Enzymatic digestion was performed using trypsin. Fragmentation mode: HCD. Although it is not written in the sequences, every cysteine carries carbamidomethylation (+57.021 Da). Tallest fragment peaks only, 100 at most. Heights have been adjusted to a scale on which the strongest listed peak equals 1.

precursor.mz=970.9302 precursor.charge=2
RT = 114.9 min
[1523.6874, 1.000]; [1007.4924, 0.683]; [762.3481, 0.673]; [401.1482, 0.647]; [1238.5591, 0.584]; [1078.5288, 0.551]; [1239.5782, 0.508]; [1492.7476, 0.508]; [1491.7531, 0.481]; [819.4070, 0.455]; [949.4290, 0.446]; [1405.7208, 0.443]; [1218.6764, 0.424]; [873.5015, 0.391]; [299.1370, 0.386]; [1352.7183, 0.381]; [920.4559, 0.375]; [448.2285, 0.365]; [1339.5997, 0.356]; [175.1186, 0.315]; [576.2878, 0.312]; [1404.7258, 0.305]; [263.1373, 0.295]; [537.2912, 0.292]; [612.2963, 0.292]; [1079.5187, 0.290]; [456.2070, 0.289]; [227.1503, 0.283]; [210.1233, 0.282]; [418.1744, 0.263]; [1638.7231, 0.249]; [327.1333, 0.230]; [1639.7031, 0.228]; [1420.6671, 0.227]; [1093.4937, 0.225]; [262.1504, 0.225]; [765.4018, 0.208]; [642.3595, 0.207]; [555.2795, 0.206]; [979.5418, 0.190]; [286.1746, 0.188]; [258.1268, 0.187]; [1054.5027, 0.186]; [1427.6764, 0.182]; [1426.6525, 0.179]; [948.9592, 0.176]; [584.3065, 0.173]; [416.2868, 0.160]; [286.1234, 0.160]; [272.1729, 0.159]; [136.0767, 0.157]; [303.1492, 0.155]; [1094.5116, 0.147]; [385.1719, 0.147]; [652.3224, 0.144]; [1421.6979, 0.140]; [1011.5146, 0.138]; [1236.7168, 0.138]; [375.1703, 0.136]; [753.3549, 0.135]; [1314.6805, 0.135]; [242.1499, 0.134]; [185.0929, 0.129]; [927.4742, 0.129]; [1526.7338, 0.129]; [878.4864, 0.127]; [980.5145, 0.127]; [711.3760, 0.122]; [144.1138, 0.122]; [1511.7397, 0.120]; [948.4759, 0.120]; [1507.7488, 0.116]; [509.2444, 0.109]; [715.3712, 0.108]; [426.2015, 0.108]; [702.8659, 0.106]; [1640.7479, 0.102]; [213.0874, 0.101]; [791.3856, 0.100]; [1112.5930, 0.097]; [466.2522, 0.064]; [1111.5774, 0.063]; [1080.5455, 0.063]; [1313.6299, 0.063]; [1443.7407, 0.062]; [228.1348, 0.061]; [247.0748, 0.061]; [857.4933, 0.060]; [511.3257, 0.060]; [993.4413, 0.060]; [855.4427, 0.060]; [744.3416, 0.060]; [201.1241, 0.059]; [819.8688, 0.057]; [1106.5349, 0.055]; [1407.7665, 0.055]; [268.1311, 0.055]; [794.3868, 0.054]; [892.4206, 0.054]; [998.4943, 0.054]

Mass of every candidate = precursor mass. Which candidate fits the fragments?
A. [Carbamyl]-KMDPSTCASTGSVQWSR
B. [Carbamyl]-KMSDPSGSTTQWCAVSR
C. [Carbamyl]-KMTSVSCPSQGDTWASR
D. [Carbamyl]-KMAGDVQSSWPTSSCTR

Selected: A, [Carbamyl]-KMDPSTCASTGSVQWSR. b and y ions matched: 17 for A, 7 for B, 5 for C and 4 for D.

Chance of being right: 0.99
Labelled peaks:
ion	m/z
y14	1523.69
y9	1007.49
y14^2	762.35
b3-17	401.15
y11	1238.56
y10	1078.53
y7	819.41
y8	920.46
y3	448.23
y12	1339.60
y1	175.12
y4	576.29
b3	418.17
y15	1638.72
y2	262.15
y13	1426.65
b2-17	286.12
b2	303.15
y14-18^2	753.35
a1	144.11
y15^2	819.87